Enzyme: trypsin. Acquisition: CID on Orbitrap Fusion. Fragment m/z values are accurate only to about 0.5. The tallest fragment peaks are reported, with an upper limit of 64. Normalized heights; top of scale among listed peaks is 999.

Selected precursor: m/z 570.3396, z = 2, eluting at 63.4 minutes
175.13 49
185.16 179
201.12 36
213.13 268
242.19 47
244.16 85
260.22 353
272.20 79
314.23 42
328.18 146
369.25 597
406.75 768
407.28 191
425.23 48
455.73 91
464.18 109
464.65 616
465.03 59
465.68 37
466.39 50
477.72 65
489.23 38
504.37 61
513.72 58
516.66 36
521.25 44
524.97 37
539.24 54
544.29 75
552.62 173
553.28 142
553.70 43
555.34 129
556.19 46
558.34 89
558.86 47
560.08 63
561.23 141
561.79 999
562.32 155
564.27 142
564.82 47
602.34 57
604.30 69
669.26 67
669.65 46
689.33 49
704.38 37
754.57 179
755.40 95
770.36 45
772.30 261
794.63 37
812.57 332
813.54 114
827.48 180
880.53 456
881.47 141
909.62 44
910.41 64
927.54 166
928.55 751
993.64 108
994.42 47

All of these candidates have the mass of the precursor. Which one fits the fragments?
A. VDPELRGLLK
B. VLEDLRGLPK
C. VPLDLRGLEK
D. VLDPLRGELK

Choose D, VLDPLRGELK.

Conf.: confident, 99%
Identified fragments: {"parent-18^2+": 561.79, "y7^2+": 406.75, "y8^2+": 464.65, "b8": 880.53, "y2": 260.22, "y7": 812.57, "b2": 213.13, "b4-18": 407.28, "a2": 185.16, "y8": 927.54, "parent-17^2+": 562.32, "b3": 328.18, "b8 iso1": 881.47, "y7 iso1": 813.54, "b9": 993.64, "y5": 602.34, "b4": 425.23, "y2-18": 242.19, "y8-18": 909.62}